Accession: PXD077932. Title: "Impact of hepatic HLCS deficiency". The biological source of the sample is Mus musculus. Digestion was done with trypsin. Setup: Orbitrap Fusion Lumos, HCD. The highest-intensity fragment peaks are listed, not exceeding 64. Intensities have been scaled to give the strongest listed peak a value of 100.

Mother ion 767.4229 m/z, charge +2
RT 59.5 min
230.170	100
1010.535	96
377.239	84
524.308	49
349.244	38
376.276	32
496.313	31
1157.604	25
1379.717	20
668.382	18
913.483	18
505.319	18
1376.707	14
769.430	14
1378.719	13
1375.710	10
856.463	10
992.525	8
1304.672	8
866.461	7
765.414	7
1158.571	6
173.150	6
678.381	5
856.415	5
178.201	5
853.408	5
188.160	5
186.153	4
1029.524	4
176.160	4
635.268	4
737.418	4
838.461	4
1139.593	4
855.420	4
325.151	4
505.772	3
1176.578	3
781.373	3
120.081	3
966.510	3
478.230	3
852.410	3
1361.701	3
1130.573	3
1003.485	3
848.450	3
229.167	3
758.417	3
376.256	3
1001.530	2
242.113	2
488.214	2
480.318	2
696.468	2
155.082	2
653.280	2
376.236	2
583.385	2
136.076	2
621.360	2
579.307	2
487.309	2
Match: [+229.1629]-FFPGSTYEK[+229.1629] (99%)
PTMs: a TMT 6/10/11-plex tag on the N-terminus and a TMT 6/10/11-plex tag on K9; Calculated monoisotopic mass: 1532.8281 Da; Precursor mass error: +2.1 ppm; Share of listed intensity explained: 81%; Cleavages seen: 8 of 8; Protein's organism: Mus musculus; Residues the ladder does not order: none
Peak assignments:
230.170	100 "tag ion"
1010.535	96 "y7"
377.239	84 "b1"
524.308	49 "b2"
349.244	38 "a1"
376.276	32 "y1"
496.313	31 "a2"
1157.604	25 "y8"
1379.717	20 "n/a"
668.382	18 "y3"
913.483	18 "y6"
505.319	18 "y2"
1376.707	14 "n/a"
769.430	14 "y4"
1378.719	13 "n/a"
1375.710	10 "n/a"
856.463	10 "y5"
992.525	8 "y7-H2O"
1304.672	8 "n/a"
866.461	7 "b6"
765.414	7 "b5"
1158.571	6 "b8"
173.150	6 "n/a"
678.381	5 "b4"
856.415	5 "n/a"
178.201	5 "n/a"
853.408	5 "n/a"
188.160	5 "n/a"
186.153	4 "n/a"
1029.524	4 "b7"
176.160	4 "n/a"
635.268	4 "internal PGSTYE"
737.418	4 "a5"
838.461	4 "a6"
1139.593	4 "y8-H2O"
855.420	4 "n/a"
325.151	4 "n/a"
505.772	3 "y7 2+"
1176.578	3 "n/a"
781.373	3 "n/a"
120.081	3 "F immonium"
966.510	3 "n/a"
478.230	3 "n/a"
852.410	3 "n/a"
1361.701	3 "n/a"
1130.573	3 "a8"
1003.485	3 "n/a"
848.450	3 "b6-H2O"
229.167	3 "n/a"
758.417	3 "prec-H2O 2+"
376.256	3 "n/a"
1001.530	2 "a7"
242.113	2 "internal PGS"
488.214	2 "n/a"
480.318	2 "n/a"
696.468	2 "n/a"
155.082	2 "internal PG"
653.280	2 "n/a"
376.236	2 "n/a"
583.385	2 "n/a"
136.076	2 "Y immonium"
621.360	2 "b3"
579.307	2 "y8 2+"
487.309	2 "y2-H2O"